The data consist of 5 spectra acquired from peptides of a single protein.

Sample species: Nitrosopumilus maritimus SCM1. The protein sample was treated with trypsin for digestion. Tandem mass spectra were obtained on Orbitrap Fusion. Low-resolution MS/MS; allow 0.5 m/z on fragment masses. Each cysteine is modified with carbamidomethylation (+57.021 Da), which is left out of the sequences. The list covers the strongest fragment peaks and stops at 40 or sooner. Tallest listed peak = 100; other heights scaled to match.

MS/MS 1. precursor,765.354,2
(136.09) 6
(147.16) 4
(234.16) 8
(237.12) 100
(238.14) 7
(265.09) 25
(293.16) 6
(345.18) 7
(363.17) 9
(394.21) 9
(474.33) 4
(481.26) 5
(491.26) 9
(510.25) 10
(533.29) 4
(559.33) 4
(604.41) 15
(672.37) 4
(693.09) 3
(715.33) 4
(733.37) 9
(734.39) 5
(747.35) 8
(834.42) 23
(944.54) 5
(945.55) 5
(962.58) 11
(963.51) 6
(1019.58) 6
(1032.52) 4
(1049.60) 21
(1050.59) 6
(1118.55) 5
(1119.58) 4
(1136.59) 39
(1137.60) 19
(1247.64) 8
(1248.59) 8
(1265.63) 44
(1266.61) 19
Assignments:
136.09,imm Y
147.16,y1
234.16,y2
237.12,a2
265.09,b2
345.18,y3-18
363.17,y3
394.21,b3
474.33,y4-17
481.26,b4
491.26,y4
604.41,y5
733.37,y6
734.39,y6 isotope
834.42,y7
944.54,y8-18
962.58,y8
963.51,y8 isotope
1032.52,y9-17
1049.60,y9
1050.59,y9 isotope
1118.55,y10-18
1136.59,y10
1137.60,y10 isotope
1247.64,y11-18
1248.59,y11-17
1265.63,y11
1266.61,y11 isotope
Sequences that fit:
- TYESSQTELQESK (0.99)

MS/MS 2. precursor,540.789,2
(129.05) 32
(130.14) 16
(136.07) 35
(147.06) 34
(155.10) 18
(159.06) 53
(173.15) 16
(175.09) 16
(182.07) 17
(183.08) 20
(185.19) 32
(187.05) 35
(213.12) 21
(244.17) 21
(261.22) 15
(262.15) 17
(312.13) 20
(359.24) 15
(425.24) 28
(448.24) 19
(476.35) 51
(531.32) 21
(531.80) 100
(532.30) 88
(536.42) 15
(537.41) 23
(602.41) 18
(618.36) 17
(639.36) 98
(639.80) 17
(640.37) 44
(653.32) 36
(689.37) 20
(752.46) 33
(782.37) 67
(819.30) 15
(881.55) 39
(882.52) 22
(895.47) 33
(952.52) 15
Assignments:
136.07,imm Y
175.09,y1
182.07,b2-18
183.08,b2-17
312.13,b3-17
425.24,b4-17
476.35,y4
531.80,precursor-18^2+
639.36,y5
752.46,y6
881.55,y7
882.52,y7 isotope
952.52,y8
Sequences that fit:
- QAEIYSLTR (0.99)

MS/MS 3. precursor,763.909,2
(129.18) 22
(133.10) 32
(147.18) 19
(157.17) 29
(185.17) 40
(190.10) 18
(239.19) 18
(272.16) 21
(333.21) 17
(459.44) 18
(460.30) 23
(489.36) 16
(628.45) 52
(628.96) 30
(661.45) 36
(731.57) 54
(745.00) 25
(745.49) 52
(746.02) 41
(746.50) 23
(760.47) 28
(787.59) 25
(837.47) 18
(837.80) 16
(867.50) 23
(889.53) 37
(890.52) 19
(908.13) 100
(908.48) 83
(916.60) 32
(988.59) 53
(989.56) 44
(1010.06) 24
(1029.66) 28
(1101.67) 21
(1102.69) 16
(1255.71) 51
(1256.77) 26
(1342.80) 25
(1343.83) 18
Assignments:
129.18,y1-18
147.18,y1
157.17,a2
185.17,b2
272.16,b3
459.44,y4
628.45,y11^2+
787.59,y7
916.60,y8
1029.66,y9
1255.71,y11
1256.77,y11 isotope
1342.80,y12
1343.83,y12 isotope
Sequences that fit:
- SPSPELESQLALQK (0.99)

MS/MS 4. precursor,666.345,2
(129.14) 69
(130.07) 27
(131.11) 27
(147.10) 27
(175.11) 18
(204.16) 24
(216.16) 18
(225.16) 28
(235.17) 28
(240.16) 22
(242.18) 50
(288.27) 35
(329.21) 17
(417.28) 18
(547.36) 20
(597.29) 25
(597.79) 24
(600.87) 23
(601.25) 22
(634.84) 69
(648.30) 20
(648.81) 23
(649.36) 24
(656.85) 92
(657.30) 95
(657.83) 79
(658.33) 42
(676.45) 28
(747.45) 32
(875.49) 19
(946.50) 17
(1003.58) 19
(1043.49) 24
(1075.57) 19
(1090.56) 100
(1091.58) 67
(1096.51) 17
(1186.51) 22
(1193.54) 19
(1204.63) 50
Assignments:
129.14,y1-18
147.10,y1
225.16,b2-17
242.18,b2
329.21,b3
417.28,y4-17
547.36,y5
600.87,y11-18^2+
657.30,precursor-18^2+
676.45,y6
747.45,y7
875.49,y8
1003.58,y9
1090.56,y10
1091.58,y10 isotope
Sequences that fit:
- IQSQQAELDATK (0.99)

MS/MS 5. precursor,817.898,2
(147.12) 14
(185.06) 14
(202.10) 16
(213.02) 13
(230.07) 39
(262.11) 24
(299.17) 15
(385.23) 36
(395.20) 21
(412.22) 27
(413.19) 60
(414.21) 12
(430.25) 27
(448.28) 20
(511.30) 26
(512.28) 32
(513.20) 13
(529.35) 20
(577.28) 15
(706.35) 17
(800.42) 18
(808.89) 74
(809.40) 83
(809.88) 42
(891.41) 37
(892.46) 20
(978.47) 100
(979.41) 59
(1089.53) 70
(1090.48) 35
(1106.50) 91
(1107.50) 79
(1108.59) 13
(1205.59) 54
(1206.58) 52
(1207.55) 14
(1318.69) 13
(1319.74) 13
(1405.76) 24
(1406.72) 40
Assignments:
147.12,y1
202.10,a2
213.02,b2-17
230.07,b2
262.11,y2
299.17,b3-18
412.22,b4-18
413.19,b4-17
414.21,b4-17 isotope
430.25,b4
448.28,y4
511.30,b5-18
512.28,b5-17
513.20,b5-17 isotope
529.35,b5
577.28,y5
706.35,y6
808.89,precursor-18^2+
891.41,y8
892.46,y8 isotope
978.47,y9
979.41,y9 isotope
1089.53,y10-17
1090.48,y10-17 isotope
1106.50,y10
1107.50,y10 isotope
1205.59,y11
1206.58,y11 isotope
1318.69,y12
1319.74,y12 isotope
1405.76,y13
Sequences that fit:
- QTSLVQSGQEESVDK (0.99)

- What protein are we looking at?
  Chromosome segregation ATPase-like protein (Nmar_1075, A9A4J3).

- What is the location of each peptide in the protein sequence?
  TYESSQTELQESK (149-161), IQSQQAELDATK (437-448), QAEIYSLTR (533-541), SPSPELESQLALQK (638-651), QTSLVQSGQEESVDK (960-974).

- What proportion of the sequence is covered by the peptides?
  Covered: 63 of 1206 residues = 5%.